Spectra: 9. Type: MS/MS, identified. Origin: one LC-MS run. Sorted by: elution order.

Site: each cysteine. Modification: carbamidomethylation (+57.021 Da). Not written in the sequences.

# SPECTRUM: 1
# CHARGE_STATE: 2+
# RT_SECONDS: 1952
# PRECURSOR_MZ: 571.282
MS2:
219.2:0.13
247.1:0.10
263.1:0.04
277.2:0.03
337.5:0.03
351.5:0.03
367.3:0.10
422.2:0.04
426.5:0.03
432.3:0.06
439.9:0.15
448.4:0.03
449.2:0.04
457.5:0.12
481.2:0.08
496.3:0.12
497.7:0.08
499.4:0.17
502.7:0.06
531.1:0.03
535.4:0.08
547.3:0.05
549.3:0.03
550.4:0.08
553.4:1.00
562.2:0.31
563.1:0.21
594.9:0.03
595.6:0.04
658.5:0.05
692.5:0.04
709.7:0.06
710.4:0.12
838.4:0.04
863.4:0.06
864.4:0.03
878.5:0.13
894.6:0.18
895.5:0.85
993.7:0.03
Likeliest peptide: FVGQDVEGER[Label:13C(6)] (prob. 99%)
PTMs: a heavy SILAC label on R10
Intensity explained: 43%
Bond coverage: 6 of 9
Protein match: CTP synthase 1 (Ctps1, P70698)
Residues the ladder does not order: F1-V2, G8-R10
Peak assignments:
219.2 → a2
247.1 → b2
367.3 → y3
432.3 → b4
448.4 → y8++
496.3 → y4
547.3 → b5
562.2 → prec-H2O++
692.5 → y6-H2O
710.4 → y6
838.4 → y7
878.5 → y8-NH3
895.5 → y8

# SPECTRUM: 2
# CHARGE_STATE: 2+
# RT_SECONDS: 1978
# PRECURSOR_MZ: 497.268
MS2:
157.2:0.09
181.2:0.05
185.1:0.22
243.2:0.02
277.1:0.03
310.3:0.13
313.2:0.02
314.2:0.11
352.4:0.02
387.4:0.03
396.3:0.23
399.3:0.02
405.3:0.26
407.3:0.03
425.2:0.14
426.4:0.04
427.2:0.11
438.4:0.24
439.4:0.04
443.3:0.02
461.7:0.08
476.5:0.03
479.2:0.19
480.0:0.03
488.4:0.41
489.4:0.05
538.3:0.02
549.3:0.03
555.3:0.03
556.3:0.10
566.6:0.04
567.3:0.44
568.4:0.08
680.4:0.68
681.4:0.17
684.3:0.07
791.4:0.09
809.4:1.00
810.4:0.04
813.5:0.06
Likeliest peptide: ALELEQER[Label:13C(6)] (prob. 99%)
PTMs: a heavy SILAC label on R8
Intensity explained: 87%
Bond coverage: 7 of 7
Residues the ladder does not order: none
Peak assignments:
157.2 → a2
181.2 → y1
185.1 → b2
310.3 → y2
314.2 → b3
396.3 → y6-H2O++
399.3 → a4
405.3 → y6++
427.2 → b4
438.4 → y3
439.4 → y3 isotope
461.7 → y7++
488.4 → prec-H2O++
538.3 → b5-H2O
549.3 → y4-H2O
556.3 → b5
567.3 → y4
568.4 → y4 isotope
680.4 → y5
681.4 → y5 isotope
684.3 → b6
791.4 → y6-H2O
809.4 → y6
810.4 → y6 isotope
813.5 → b7

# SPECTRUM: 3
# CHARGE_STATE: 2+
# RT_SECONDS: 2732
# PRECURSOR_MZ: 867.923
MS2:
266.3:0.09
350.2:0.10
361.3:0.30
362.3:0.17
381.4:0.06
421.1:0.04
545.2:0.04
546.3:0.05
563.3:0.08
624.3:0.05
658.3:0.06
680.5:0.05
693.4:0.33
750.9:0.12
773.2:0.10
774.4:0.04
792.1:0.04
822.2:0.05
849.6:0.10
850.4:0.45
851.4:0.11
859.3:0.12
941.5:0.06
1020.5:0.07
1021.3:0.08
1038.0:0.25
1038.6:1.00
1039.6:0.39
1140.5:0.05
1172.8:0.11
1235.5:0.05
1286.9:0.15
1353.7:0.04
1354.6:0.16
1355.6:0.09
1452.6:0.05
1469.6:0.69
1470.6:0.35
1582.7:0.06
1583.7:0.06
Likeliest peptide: SFDVNK[Label:13C(6)]PGCEVDDLK[Label:13C(6)] (prob. 99%)
PTMs: a heavy SILAC label on K6 and a heavy SILAC label on K15
Intensity explained: 70%
Bond coverage: 10 of 14
Residues the ladder does not order: S1-F2, G8-E10, V11-D12
Peak assignments:
266.3 → y2
350.2 → b3
381.4 → y3
421.1 → a4
545.2 → b5-H2O
546.3 → b5-NH3
563.3 → b5
680.5 → b6-NH3
693.4 → y12++
750.9 → y13++
792.1 → b14++
941.5 → y8
1020.5 → y9-H2O
1021.3 → y9-NH3
1038.6 → y9
1039.6 → y9 isotope
1140.5 → b10
1172.8 → y10
1286.9 → y11
1354.6 → b12
1355.6 → b12 isotope
1452.6 → b13-NH3
1469.6 → b13
1470.6 → b13 isotope
1582.7 → b14
1583.7 → b14 isotope

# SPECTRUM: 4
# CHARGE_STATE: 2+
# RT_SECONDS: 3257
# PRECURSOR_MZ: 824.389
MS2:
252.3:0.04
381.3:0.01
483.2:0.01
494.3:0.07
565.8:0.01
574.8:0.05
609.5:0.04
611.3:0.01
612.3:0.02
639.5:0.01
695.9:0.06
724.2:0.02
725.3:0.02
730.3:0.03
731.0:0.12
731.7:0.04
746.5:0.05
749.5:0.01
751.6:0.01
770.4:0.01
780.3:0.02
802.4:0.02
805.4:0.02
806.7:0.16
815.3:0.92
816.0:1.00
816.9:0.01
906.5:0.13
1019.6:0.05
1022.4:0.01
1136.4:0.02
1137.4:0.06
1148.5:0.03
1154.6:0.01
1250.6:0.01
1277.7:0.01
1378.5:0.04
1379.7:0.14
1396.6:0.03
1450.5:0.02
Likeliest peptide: QELEEICHDLEAR[Label:13C(6)] (prob. 99%)
PTMs: a heavy SILAC label on R13
Intensity explained: 52%
Bond coverage: 9 of 12
Protein match: Myosin-9 (Myh9, Q8VDD5)
Residues the ladder does not order: Q1-E2, L3-E4, A12-R13
Peak assignments:
252.3 → y2
381.3 → y3
494.3 → y4
574.8 → y9++
609.5 → y5
612.3 → b5-NH3
695.9 → y11++
746.5 → y6
815.3 → prec-H2O++
906.5 → y7
1019.6 → y8
1136.4 → b9-H2O
1137.4 → b9-NH3
1148.5 → y9
1154.6 → b9
1378.5 → b11-H2O
1379.7 → b11-NH3
1396.6 → b11

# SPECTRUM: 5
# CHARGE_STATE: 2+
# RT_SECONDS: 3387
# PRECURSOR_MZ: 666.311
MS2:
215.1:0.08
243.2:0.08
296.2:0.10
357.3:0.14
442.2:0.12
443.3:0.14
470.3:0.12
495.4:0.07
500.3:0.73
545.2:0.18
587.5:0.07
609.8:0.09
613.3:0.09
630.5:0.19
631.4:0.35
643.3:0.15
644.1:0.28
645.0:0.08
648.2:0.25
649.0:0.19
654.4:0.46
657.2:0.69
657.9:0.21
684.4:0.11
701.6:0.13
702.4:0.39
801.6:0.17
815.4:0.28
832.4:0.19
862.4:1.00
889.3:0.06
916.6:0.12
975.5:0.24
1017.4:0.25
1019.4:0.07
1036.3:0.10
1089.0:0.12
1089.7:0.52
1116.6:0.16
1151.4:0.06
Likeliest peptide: IENLCAMGFDR[Label:13C(6)] (prob. 99%)
PTMs: a heavy SILAC label on R11
Intensity explained: 69%
Bond coverage: 10 of 10
Protein match: Ubiquitin-conjugating enzyme E2 K (Ube2k, P61087)
Residues the ladder does not order: none
Peak assignments:
215.1 → a2
243.2 → b2
296.2 → y2
357.3 → b3
443.3 → y3
470.3 → b4
500.3 → y4
545.2 → y9++
609.8 → y10++
613.3 → b5-NH3 or y5-H2O
630.5 → b5
631.4 → y5
657.2 → prec-H2O++
684.4 → b6-NH3 or y6-H2O
701.6 → b6
702.4 → y6
815.4 → b7-NH3
832.4 → b7
862.4 → y7
889.3 → b8
975.5 → y8
1019.4 → b9-NH3
1036.3 → b9
1089.7 → y9
1151.4 → b10

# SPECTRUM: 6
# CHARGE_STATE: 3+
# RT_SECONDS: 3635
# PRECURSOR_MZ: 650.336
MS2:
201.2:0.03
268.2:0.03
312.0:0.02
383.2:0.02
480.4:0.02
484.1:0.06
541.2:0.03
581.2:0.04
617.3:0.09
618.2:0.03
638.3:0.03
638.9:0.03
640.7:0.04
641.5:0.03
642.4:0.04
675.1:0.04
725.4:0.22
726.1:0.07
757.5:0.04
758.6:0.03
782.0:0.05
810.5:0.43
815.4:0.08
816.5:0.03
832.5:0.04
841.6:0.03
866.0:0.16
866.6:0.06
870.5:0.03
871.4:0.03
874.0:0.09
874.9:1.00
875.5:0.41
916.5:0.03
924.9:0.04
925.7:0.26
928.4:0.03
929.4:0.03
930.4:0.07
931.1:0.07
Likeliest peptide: VTEGLTDVILYHQPDDK[Label:13C(6)] (prob. 99%)
PTMs: a heavy SILAC label on K17
Intensity explained: 65%
Bond coverage: 12 of 16
Protein match: Heterogeneous nuclear ribonucleoprotein Q (Syncrip, Q7TMK9)
Residues the ladder does not order: L10-Q13, D16-K17
Peak assignments:
201.2 → b2
268.2 → y2
383.2 → y3
480.4 → y4
617.3 → y10++
675.1 → y11++
725.4 → y12++
782.0 → y13++
810.5 → y14++
815.4 → b8
816.5 → b8 isotope
841.6 → b15++
866.0 → y15-H2O++
874.9 → y15++
925.7 → y16++
928.4 → b9

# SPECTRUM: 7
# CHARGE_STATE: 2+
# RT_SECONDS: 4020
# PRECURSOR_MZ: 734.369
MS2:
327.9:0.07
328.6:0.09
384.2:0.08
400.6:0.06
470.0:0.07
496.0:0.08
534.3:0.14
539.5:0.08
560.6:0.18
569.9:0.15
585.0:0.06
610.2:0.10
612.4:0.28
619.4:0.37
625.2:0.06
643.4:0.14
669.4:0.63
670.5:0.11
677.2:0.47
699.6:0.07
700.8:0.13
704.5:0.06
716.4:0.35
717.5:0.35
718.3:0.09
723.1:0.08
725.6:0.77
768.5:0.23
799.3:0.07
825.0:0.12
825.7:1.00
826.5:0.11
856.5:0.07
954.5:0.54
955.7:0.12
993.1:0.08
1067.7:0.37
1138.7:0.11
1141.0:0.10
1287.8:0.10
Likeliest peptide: DDVALEGVGHFFR[Label:13C(6)] (prob. 99%)
PTMs: a heavy SILAC label on R13
Intensity explained: 73%
Bond coverage: 11 of 12
Residues the ladder does not order: H10-F11
Peak assignments:
328.6 → y2
534.3 → y9++
569.9 → y10++
612.4 → y4
619.4 → y11++
625.2 → b6-H2O
643.4 → b6
669.4 → y5
670.5 → y5 isotope
677.2 → y12++
725.6 → prec-H2O++
768.5 → y6
799.3 → b8
825.7 → y7
826.5 → y7 isotope
856.5 → b9
954.5 → y8
955.7 → y8 isotope
1067.7 → y9
1138.7 → y10
1287.8 → b12

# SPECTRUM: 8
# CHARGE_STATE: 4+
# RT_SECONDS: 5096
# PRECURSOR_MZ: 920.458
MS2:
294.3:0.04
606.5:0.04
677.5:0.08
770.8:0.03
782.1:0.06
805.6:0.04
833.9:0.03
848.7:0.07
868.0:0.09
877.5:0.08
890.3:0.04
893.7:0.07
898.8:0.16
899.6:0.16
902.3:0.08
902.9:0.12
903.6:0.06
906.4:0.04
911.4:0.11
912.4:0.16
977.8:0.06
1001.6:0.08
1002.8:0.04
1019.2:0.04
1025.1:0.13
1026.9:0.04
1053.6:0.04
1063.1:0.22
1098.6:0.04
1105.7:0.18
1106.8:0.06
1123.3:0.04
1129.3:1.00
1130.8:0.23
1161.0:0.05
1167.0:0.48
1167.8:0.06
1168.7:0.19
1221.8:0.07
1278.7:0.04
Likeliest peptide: LADDVDLEQVANETHGHVGADLAALCSEAALQAIR[Label:13C(6)] (prob. 90%)
PTMs: a heavy SILAC label on R35
Intensity explained: 48%
Bond coverage: 9 of 34
Protein match: Transitional endoplasmic reticulum ATPase (Vcp, Q01853)
Residues the ladder does not order: L1-V10, A11-A24, L25-S27, E28-A29
Peak assignments:
294.3 → y2
606.5 → y5
677.5 → y6
877.5 → y8
1063.1 → b31+++
1098.6 → b10
1105.7 → b32+++
1129.3 → b33+++
1167.0 → b34+++
1221.8 → b24++

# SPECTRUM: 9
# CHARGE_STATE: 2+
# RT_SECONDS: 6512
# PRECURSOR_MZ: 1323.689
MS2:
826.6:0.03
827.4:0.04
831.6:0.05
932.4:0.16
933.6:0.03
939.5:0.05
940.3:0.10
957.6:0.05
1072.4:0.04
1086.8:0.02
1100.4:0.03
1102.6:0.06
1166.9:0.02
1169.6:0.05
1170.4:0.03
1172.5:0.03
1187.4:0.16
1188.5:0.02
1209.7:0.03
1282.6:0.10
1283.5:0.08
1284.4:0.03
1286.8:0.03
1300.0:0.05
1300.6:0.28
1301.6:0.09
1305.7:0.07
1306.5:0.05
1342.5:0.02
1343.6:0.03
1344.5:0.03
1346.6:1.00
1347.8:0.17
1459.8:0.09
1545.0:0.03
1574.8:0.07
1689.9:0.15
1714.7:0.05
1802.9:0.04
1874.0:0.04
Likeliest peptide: QFLLAAEAIDDIPFGITSNSGVFSK[Label:13C(6)] (prob. 90%)
PTMs: a heavy SILAC label on K25
Intensity explained: 88%
Bond coverage: 9 of 24
Protein match: Protein disulfide-isomerase (P4hb, P09103)
Residues the ladder does not order: Q1-E7, P13-F14, G15-I16, S18-K25
Peak assignments:
826.6 → b8-H2O
827.4 → b8-NH3
831.6 → y8
932.4 → y9
933.6 → y9 isotope
939.5 → b9-H2O
940.3 → b9-NH3
957.6 → b9
1072.4 → b10
1102.6 → y11
1169.6 → b11-H2O
1170.4 → b11-NH3
1187.4 → b11
1188.5 → b11 isotope
1282.6 → b12-H2O
1283.5 → b12-H2O isotope
1300.6 → b12
1301.6 → b12 isotope
1346.6 → y13
1347.8 → y13 isotope
1459.8 → y14
1545.0 → b14
1574.8 → y15
1689.9 → y16
1714.7 → b16
1802.9 → y17
1874.0 → y18

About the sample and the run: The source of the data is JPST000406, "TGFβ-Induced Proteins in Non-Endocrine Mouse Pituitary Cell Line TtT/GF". The sample comes from Mus musculus. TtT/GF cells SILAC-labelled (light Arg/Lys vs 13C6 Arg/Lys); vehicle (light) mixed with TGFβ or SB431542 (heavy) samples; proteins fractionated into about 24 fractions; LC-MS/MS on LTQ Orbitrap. Sample details: strain: TtT/GF; material: cultured cells; silac mix: vehicle (light) and SB431542 TGFβ receptor I inhibitor (heavy); fraction: fraction 2. enzyme=trypsin. What were the spectra measured on? LTQ Orbitrap. Fragment masses are of low resolution, good to about 0.5 m/z.